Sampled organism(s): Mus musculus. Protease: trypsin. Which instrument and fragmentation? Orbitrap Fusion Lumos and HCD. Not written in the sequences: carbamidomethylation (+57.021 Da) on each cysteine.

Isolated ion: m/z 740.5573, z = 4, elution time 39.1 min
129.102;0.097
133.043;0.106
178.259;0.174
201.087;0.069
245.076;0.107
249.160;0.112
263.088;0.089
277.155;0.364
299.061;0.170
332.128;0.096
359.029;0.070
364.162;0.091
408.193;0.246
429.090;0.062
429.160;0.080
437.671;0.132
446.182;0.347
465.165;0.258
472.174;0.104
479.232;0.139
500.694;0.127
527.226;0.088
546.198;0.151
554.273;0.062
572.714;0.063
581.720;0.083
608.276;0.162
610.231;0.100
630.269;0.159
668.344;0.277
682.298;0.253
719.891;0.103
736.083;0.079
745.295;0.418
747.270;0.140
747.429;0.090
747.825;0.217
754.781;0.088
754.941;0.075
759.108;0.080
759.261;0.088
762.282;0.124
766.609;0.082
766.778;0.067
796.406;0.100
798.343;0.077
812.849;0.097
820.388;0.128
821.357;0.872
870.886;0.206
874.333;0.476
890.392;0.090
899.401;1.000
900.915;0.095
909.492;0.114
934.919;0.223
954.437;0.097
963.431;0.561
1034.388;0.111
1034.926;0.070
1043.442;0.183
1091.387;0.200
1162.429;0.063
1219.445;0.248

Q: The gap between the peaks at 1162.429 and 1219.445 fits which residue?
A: The two peaks differ by 57.016; this matches glycine (G), residue mass 57.021.

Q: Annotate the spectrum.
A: 364.162 -> y3; 527.226 -> y4; 820.388 -> y6; 682.298 -> y11^2; 747.825 -> y12^2; 821.357 -> y13^2; 870.886 -> y14^2; 899.401 -> y15^2; 934.919 -> y16^2; 963.431 -> y17^2; 1043.442 -> y18^2; 446.182 -> b3; 630.269 -> b5; 745.295 -> b6; 874.333 -> b7; 437.671 -> b7^2; 1091.387 -> b9; 546.198 -> b9^2; 1162.429 -> b10; 581.720 -> b10^2; 1219.445 -> b11; 610.231 -> b11^2; 129.102 -> y1-H2O; 812.849 -> y13-NH3^2; 890.392 -> y15-H2O^2; 954.437 -> y17-H2O^2; 1034.926 -> y18-NH3^2; 429.160 -> b3-NH3; 572.714 -> b10-H2O^2; 245.076 -> internal DE; 133.043 -> immonium C(cam)

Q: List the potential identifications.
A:
#1 RECPSDECGAGVFMGSHFDRHYCGK	confident, 99%

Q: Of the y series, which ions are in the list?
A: y3, y4, y6, y11, y12, y13, y14, y15, y16, y17 and y18.

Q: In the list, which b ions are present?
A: b3, b5, b6, b7, b9, b10 and b11.